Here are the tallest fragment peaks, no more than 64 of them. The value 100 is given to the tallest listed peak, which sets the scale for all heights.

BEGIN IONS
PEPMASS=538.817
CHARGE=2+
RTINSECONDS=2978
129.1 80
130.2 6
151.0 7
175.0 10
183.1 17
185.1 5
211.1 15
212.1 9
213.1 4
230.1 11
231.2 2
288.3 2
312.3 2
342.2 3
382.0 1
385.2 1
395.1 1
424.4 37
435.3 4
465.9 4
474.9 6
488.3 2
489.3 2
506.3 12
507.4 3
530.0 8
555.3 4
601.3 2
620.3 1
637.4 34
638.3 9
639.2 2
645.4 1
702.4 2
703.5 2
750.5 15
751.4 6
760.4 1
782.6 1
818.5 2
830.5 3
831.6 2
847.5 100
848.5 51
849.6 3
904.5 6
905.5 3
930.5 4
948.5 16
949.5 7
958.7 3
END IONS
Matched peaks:
847.5: y7
848.5: y7 13C
424.4: y7(2+)
637.4: y5
948.5: y8
750.5: y6
506.3: y4
230.1: b2
175.0: y1
638.3: y5 13C
530.0: parent-18(2+)
949.5: y8 13C
751.4: y6 13C
474.9: y8(2+)
930.5: y8-18
435.3: y3
465.9: y8-18(2+)
507.4: y4 13C
830.5: y7-17
488.3: y4-18
288.3: y2
831.6: y7-17 13C
Likeliest peptide: KTPLMAFLR (99%)
Modified residues: none
Elemental formula: C50H85N13O11S
Backbone bonds with an ion: 8 of 8
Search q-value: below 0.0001
From protein: Breast carcinoma-amplified sequence 1 homolog (Bcas1, Q80YN3)
Protein positions: 483-491
Observed mass: 1075.619 Da

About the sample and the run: Origin (species): Mus musculus. The study seeks binding partners of the synaptic protein CTNND2 (delta-catenin) in developing synapses. Synaptic membrane fractions from postnatal day 15 mouse brains were immunoprecipitated with an anti-CTNND2 antibody or control rabbit IgG, and the bound proteins were identified by LC-MS/MS. Recorded for this sample: strain: Swiss; material: brain synaptic membrane fraction; time: postnatal day 15. For digestion, trypsin was used. These are HCD spectra acquired on Orbitrap Fusion. The fragment scans are low resolution (about ±0.5 m/z).